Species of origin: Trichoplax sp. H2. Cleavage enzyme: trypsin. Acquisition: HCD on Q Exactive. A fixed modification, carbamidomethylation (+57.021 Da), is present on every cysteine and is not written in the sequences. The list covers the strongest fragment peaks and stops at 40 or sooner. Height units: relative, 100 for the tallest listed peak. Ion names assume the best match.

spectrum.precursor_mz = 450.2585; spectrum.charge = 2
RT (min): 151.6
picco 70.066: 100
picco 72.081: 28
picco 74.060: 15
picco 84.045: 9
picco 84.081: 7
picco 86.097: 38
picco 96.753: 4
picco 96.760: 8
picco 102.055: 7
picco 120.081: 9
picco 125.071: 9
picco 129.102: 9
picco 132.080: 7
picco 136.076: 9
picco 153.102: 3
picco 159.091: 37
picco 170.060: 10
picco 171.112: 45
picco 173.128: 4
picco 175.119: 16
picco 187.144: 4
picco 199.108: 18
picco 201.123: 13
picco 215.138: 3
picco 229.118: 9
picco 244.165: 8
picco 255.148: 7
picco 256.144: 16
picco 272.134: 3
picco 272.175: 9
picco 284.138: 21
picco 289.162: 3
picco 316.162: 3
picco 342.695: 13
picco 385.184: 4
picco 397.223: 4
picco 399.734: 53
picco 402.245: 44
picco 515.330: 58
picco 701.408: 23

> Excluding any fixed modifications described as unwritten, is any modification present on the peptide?
No, none.

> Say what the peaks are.
m/z 175.119: y1 +R
m/z 289.162: y2 +N
m/z 402.245: y3 +L
m/z 515.330: y4 +I
m/z 701.408: y5 +W
m/z 399.734: y6^2 +P
m/z 199.108: b2 +TP
m/z 385.184: b3 +W
m/z 272.134: y2-17
m/z 342.695: y5-17^2
m/z 74.060: a1
m/z 171.112: a2
m/z 256.144: int(PW-28)
m/z 284.138: int(PW)
m/z 397.223: int(PWI)
m/z 70.066: immonium P
m/z 86.097: immonium L/I
m/z 159.091: immonium W

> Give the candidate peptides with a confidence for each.
TPWILNR
Confidence: near certain, 99%
Next best: n/a

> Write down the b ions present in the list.
b2 and b3.